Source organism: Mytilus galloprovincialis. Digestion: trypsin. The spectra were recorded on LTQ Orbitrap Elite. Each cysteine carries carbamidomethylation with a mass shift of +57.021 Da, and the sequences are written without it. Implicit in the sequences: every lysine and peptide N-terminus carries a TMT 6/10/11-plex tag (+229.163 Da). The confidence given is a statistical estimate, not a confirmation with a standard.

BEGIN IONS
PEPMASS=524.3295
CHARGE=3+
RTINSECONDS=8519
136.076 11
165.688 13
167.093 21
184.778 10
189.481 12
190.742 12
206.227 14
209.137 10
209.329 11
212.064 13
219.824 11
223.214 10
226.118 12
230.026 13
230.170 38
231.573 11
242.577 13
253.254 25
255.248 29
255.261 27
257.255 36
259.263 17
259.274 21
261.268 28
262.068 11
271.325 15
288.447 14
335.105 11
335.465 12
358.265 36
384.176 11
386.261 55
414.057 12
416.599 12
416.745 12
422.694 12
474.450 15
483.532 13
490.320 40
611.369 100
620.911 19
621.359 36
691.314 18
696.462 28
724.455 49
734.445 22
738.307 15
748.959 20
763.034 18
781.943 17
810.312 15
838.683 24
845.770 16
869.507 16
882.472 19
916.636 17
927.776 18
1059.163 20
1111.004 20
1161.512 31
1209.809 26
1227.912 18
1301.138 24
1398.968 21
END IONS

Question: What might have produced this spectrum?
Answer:
1. GVPQLILMNK (99%)

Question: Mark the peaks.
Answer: 611.369 (b4); 386.261 (b2); 724.455 (b5); 490.320 (y2); 230.170 (whole tag); 358.265 (a2); 621.359 (y3); 696.462 (a5); 734.445 (y4)

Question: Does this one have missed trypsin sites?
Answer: Count: 0.

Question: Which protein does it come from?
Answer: TLDc domain-containing protein (AM593_06913, A0A3L5TRR6), residues 380 to 389; number of other genes with the same peptide: 1.

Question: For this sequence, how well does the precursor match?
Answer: Error in ppm: -1.0 (calculated m/z 524.3300).

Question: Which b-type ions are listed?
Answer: b2, b4 and b5.